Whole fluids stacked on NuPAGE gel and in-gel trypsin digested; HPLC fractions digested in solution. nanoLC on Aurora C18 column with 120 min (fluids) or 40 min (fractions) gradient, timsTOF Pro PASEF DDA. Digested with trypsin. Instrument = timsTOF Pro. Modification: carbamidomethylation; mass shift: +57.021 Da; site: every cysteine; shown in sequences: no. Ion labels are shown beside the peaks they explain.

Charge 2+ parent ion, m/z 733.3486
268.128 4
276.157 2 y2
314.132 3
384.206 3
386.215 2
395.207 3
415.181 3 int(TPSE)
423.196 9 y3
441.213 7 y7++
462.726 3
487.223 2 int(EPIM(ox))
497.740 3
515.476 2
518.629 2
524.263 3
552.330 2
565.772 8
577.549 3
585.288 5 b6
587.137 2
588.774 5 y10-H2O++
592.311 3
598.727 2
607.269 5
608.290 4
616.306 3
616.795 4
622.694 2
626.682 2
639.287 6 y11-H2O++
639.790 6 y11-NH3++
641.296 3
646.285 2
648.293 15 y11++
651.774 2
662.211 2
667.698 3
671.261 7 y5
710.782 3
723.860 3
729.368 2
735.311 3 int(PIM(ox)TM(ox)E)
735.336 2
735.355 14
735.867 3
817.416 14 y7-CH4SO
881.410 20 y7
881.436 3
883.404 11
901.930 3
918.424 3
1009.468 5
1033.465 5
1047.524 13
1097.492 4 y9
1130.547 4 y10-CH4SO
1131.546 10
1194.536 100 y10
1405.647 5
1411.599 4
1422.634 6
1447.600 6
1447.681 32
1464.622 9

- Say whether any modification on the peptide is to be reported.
  Yes, the following: oxidation on M9 and oxidation on M11.

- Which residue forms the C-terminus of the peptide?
  Lysine, i.e. K.

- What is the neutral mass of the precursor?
  1464.683 Da, calculated as (m/z − 1.00728) × 2.

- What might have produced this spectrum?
  GLTPSEPIM(ox)TM(ox)EK - 0.99

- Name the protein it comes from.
  LOW QUALITY PROTEIN: collagen alpha-1(XII) chain (LOC106607687, A0A1S3S7Q4, Salmo salar), residues 407 to 419 (shared; other genes: 1).

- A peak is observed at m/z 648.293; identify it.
  That peak, m/z 648.293, is y11++: the last 11 residues (TPSEPIMTMEK), charge 2+.